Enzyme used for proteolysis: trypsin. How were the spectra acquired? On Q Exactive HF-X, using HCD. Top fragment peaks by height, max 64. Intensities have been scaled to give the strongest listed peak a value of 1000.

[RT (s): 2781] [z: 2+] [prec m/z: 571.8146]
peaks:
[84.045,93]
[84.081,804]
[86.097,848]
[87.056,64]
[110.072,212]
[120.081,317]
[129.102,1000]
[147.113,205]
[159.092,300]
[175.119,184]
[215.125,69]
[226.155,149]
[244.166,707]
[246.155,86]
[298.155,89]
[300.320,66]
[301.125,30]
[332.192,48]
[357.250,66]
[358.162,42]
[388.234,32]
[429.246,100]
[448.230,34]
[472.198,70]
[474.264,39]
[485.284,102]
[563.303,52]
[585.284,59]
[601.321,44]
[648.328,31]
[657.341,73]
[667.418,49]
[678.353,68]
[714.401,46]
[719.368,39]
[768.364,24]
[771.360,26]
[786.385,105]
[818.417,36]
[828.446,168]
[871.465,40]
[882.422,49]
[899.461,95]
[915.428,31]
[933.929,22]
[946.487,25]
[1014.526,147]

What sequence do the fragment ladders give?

The neutral mass calculated from the precursor m/z 571.8146 and charge 2+ is 1141.615 Da.

y ions read from the C-terminal end; the starting point is water plus a proton (19.018):
y1 147.113: +128.095 = K
y2 244.166: +97.053 = P
y3 357.250: +113.084 = L/I
y5 601.321: +244.071 = maybe D + E, or M(+15.99) + P; order not shown
y6 714.401: +113.080 = L/I
y7 828.446: +114.045 = N
y8 1014.526: +186.080 = W
Delta (MH+ - last y): 128.10 = K

From a start of one proton (1.007), the b ions read from the N-terminal end:
b(n) 657.341: +656.334 = an unresolved gap
b(n) 786.385: +129.044 = E
b(n) 899.461: +113.076 = L/I
From the last b ion up to MH+ less water: 225.15 = maybe K + P; order not shown

Given the precursor mass, the b ion at 657.341 and the y ion at 601.321 break bonds that are 115.03 apart: D

Matched to KWNLDELPK, 1141.613 Da calc. The steps do not tell L from I, so the letters chosen there are not shown by the ladders.

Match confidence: confident
Peak labels: 84.045 E-H2O immonium, 84.081 K-NH3 immonium, 86.097 L/I immonium, 87.056 N immonium, 129.102 y1-H2O, 147.113 y1, 159.092 W immonium, 226.155 y2-H2O, 244.166 y2, 298.155 b2-NH3, 357.250 y3, 358.162 internal-LDE, 563.303 precursor-NH3 2+, 601.321 y5, 657.341 b5, 714.401 y6, 768.364 b6-H2O, 786.385 b6, 828.446 y7, 871.465 a7, 899.461 b7, 1014.526 y8